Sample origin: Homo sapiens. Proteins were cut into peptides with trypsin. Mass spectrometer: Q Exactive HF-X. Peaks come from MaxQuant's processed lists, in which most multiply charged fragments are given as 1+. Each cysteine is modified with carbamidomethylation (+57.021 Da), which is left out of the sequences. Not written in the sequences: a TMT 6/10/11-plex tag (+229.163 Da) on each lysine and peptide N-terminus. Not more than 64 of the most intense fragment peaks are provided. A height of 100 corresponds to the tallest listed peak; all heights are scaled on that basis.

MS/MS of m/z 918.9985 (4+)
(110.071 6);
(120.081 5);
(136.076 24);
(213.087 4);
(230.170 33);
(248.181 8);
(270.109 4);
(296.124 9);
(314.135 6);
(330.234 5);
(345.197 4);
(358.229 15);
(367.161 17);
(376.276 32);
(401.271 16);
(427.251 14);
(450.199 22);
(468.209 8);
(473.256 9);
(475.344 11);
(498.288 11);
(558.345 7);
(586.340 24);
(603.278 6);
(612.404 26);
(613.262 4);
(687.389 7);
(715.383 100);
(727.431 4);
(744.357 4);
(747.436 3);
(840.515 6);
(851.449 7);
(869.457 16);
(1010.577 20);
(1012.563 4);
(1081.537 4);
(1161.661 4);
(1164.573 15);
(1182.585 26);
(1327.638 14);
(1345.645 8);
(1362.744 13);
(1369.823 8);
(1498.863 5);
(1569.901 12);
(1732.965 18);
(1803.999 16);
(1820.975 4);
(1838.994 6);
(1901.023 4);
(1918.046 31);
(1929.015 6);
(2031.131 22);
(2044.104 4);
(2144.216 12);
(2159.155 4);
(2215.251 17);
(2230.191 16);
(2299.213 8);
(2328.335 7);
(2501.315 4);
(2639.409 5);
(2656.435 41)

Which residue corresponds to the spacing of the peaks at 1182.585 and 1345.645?
The match is tyrosine (Y): gap 163.060, residue mass 163.063.

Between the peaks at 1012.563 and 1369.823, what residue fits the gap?
The step is 357.260; lysine (K) with a TMT 6/10/11-plex tag has residue mass 357.258 and matches it.

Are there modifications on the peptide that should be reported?
No, there is none to report.

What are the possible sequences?
DAGIEPGPDTYLALLNAYAEKGDIDHVK
Confidence in the match: 99%
Also possible: none in contention

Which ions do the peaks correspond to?
110.07 immonium H, 136.08 immonium Y, 213.09 int PD, 230.17 cleaved tag, 270.11 int GPD, 296.12 int PDT-H2O, 314.14 int PDT, 345.20 b1, 367.16 int PGPD, 376.28 y1, 468.21 int PGPDT, 473.26 b3, 475.34 y2, 558.35 a4, 586.34 b4, 612.40 y3, 687.39 a5, 715.38 b5, 727.43 y4, 840.52 y5, 851.45 b7-H2O, 869.46 b7, 1012.56 y7, 1081.54 b9, 1164.57 b10-H2O, 1182.59 b10, 1327.64 b11-H2O, 1345.65 b11, 1369.82 y8, 1498.86 y9, 1569.90 y10, 1732.97 y11, 1804.00 y12, 1901.02 y13-NH3, 1918.05 y13, 2031.13 y14, 2144.22 y15, 2215.25 y16, 2328.34 y17